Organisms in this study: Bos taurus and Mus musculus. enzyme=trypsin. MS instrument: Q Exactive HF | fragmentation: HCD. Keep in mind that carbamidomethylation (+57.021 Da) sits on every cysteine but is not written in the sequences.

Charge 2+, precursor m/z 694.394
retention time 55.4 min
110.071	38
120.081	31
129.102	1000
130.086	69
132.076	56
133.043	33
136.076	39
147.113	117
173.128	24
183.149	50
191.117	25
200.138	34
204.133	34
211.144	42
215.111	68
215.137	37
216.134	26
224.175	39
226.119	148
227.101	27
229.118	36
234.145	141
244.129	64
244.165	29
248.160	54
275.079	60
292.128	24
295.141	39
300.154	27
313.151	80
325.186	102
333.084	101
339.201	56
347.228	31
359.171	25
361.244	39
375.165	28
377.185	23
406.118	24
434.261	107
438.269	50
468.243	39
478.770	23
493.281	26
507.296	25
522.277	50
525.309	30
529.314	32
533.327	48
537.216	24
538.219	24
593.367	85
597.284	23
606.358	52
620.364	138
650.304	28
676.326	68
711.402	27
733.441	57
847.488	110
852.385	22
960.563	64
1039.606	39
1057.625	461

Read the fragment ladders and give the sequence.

The precursor is at m/z 694.394, its charge is 2+, and its neutral mass is 1386.773 Da.

y series | from C-terminus | start H2O + H+ (19.018):
y1 147.113: +128.095 = K
y2 234.145: +87.032 = S
y3 347.228: +113.083 = L/I
y4 434.261: +87.033 = S
y5 533.327: +99.066 = V
y6 620.364: +87.037 = S
y7 733.441: +113.077 = L/I
y8 847.488: +114.047 = N
y9 960.563: +113.075 = L/I
y10 1057.625: +97.062 = P
Interval from the last y ion to the full peptide (MH+): 330.16 = an open gap

Partial sequence: [330.16 Da]PLNLSVSLSK. Read L as L or I.

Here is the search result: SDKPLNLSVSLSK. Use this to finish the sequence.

Gap 330.16 -> SDK (330.154)
Peptide mass: 1386.772 Da (calculated).

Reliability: 99%
Identified fragments: {"129.102": "y1-H2O", "130.086": "y1-NH3", "147.113": "y1", "216.134": "y2-H2O", "234.145": "y2", "313.151": "b3-H2O", "325.186": "PLN internal", "347.228": "y3", "434.261": "y4", "438.269": "PLNL internal", "529.314": "y10++", "533.327": "y5", "593.367": "y11++", "620.364": "y6", "733.441": "y7", "847.488": "y8", "960.563": "y9", "1039.606": "y10-H2O", "1057.625": "y10"}